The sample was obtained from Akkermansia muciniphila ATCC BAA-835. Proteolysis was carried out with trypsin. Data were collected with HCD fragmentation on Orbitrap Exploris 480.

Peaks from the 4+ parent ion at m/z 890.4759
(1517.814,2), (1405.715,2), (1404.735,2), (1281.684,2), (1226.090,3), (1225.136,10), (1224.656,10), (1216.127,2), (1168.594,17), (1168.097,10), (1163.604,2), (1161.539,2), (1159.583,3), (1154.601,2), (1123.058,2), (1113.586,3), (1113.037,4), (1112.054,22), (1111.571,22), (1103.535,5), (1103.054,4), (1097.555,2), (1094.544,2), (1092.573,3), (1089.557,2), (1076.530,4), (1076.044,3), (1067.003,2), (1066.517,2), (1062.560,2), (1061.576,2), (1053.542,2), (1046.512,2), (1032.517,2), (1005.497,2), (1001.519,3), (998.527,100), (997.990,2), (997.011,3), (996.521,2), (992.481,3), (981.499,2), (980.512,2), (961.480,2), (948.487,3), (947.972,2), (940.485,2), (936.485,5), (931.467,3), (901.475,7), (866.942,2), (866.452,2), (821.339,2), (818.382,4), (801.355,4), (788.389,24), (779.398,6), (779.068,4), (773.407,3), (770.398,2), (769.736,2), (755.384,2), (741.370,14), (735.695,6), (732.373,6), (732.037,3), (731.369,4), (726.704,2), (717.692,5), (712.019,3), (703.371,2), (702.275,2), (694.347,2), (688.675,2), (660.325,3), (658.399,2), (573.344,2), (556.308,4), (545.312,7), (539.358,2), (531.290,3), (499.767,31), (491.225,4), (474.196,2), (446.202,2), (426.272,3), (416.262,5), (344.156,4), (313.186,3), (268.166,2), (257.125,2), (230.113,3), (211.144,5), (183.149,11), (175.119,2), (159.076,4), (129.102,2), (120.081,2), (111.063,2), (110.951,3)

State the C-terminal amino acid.
R = arginine.

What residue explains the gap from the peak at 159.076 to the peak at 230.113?
Taking the difference yields 71.037, in agreement with alanine (A), residue mass 71.037.

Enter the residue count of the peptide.
The peptide is 34 residues long.

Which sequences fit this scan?
TGANFNNVLDDIHNKLGANAAAILIPIGAEDQLR [99%]

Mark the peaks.
m/z 120.081: Imm-F
m/z 159.076: b2
m/z 175.119: y1
m/z 183.149: internal-IP-CO
m/z 211.144: internal-IP
m/z 230.113: b3
m/z 257.125: internal-ANA
m/z 268.166: internal-PIG
m/z 344.156: b4
m/z 416.262: y3
m/z 474.196: b5-NH3
m/z 491.225: b5
m/z 499.767: y9^2+
m/z 531.290: y4
m/z 556.308: y10^2+
m/z 660.325: y5
m/z 717.692: b21^3+
m/z 731.369: y6
m/z 741.370: b22^3+
m/z 779.068: b23^3+
m/z 779.398: b23^3+ M+1
m/z 788.389: y7
m/z 801.355: b8-NH3
m/z 818.382: b8
m/z 901.475: y8
m/z 931.467: b9
m/z 947.972: b18^2+
m/z 980.512: y9-H2O
m/z 981.499: y9-NH3
m/z 998.527: y9
m/z 1076.044: b21^2+
m/z 1159.583: b23-NH3^2+
m/z 1168.097: b23^2+
m/z 1168.594: b23^2+ M+1
m/z 1216.127: b24-NH3^2+

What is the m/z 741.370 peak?
At m/z 741.370: b22^3+, corresponding to the first 22 residues (TGANFNNVLDDIHNKLGANAAA), charge 3+.